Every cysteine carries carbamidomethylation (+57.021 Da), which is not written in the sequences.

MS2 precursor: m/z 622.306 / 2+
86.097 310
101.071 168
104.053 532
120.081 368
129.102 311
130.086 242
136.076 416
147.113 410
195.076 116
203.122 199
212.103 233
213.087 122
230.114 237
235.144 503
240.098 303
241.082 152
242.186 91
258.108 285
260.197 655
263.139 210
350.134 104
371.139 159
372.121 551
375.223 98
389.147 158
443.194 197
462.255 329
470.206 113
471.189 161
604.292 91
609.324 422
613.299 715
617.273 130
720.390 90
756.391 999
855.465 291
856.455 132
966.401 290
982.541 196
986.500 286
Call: QEMVFFSDLK (99%)
PTMs: none
Elemental formula: C57H86N12O17S
Calculated mass: 1242.5955 Da
Protein match: Thrombospondin-1 (THBS1, P07996)
Protein's organism: Homo sapiens
Precursor neutral mass: 1242.597 Da
Peak assignments: Imm-L/I at 86.097 | a1 at 101.071 | Imm-M at 104.053 | Imm-F at 120.081 | y1-18 at 129.102 | y1-17 at 130.086 | y1 at 147.113 | a2 at 230.114 | b2-18 at 240.098 | b2-17 at 241.082 | y2-18 at 242.186 | b2 at 258.108 | y2 at 260.197 | int FSD at 350.134 | b3-18 at 371.139 | b3-17 at 372.121 | y3 at 375.223 | b3 at 389.147 | y4 at 462.255 | b4-18 at 470.206 | b4-17 at 471.189 | y5 at 609.324 | parent-18^2 at 613.299 | b5-18 at 617.273 | y6 at 756.391 | y7 at 855.465 | b8-18 at 966.401 | y8 at 986.500

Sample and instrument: The material is from Homo sapiens. Recorded for this sample: material: peripheral blood mononuclear cell nuclear extract; treatment: none (nuclear proteome); extract: nuclear extract, FASP digest; method: label-free, SAX fractionation; fraction: SAX pH 5. Fragmentation was carried out by HCD.